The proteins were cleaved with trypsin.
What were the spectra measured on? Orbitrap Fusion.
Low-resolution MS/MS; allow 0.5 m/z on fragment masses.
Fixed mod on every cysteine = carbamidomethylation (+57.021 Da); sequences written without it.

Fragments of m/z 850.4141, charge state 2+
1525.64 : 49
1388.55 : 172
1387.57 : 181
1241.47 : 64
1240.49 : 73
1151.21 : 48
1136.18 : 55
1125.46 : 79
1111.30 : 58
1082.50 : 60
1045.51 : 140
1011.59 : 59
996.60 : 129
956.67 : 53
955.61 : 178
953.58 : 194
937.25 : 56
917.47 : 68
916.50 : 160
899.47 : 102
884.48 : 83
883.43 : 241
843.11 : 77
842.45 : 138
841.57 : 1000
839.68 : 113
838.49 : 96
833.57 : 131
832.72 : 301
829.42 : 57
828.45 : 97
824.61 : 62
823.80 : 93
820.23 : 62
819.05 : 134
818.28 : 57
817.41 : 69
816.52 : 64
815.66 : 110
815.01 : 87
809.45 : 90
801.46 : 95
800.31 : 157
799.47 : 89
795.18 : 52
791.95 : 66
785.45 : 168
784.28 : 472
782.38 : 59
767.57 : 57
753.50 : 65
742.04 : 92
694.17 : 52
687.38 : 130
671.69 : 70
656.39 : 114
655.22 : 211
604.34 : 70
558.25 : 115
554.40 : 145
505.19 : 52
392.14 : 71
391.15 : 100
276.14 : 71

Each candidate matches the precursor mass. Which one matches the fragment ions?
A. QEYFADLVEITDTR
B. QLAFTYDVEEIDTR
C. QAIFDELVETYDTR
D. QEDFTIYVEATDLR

C; QAIFDELVETYDTR. Series b and y, matched ions: 4 for A, 7 for B, 15 for C and 3 for D.

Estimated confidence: 0.99
Assigned peaks: 276.14: y2; 391.15: y3; 655.22: y5; 784.28: y6; 883.43: y7; 996.60: y8; 1125.46: y9; 1240.49: y10; 1387.57: y11; 817.41: b7; 916.50: b8; 1045.51: b9; 1525.64: b13; 742.04: y12-H2O 2+; 558.25: b5-NH3; 687.38: b6-NH3; 799.47: b7-H2O; 800.31: b7-NH3; 899.47: b8-NH3; 554.40: y4 or y9-H2O 2+; 841.57: p-H2O 2+; 656.39: y5 isotope; 785.45: y6 isotope; 801.46: b7-NH3 isotope; 884.48: y7 isotope; 917.47: b8 isotope; 1241.47: y10 isotope; 1388.55: y11 isotope